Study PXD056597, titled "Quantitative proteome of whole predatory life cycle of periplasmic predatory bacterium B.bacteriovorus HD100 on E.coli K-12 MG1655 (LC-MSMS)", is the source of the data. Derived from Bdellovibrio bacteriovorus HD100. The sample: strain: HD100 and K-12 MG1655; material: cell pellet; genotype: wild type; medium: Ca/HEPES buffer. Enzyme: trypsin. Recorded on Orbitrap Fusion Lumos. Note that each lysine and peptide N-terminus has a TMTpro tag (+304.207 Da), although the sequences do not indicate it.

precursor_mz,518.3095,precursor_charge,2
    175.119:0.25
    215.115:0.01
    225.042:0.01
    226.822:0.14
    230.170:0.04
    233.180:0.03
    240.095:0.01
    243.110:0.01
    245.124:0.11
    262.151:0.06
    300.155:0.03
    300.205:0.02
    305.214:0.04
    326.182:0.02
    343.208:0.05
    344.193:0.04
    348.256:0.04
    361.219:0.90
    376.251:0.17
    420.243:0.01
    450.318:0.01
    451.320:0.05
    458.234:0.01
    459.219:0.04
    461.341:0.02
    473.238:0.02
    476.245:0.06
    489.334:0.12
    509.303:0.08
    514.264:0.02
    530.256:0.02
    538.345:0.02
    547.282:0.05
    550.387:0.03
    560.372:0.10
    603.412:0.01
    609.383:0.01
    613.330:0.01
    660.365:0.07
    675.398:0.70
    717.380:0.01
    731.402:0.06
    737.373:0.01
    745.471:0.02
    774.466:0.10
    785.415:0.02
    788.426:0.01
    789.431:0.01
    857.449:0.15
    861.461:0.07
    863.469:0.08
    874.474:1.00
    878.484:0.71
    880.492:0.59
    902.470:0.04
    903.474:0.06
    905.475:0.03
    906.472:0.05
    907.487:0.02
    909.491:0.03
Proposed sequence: ALADVSR
P(correct): 0.50
Alternative assignments: AIADVSR 0.50
The I/L forms fit the peaks equally well.
Neutral mass: 1034.604 Da
Fragment matches for the first candidate: 175.119 [y1] | 262.151 [y2] | 361.219 [y3] | 476.245 [y4] | 547.282 [y5] | 660.365 [y6] | 376.251 [b1] | 489.334 [b2] | 560.372 [b3] | 675.398 [b4] | 774.466 [b5] | 245.124 [y2-NH3] | 343.208 [y3-H2O] | 344.193 [y3-NH3] | 458.234 [y4-H2O] | 459.219 [y4-NH3] | 530.256 [y5-NH3] | 348.256 [a1] | 461.341 [a2] | 509.303 [p-H2O^2] | 300.155 [int(LAD)] | 305.214 [whole tag]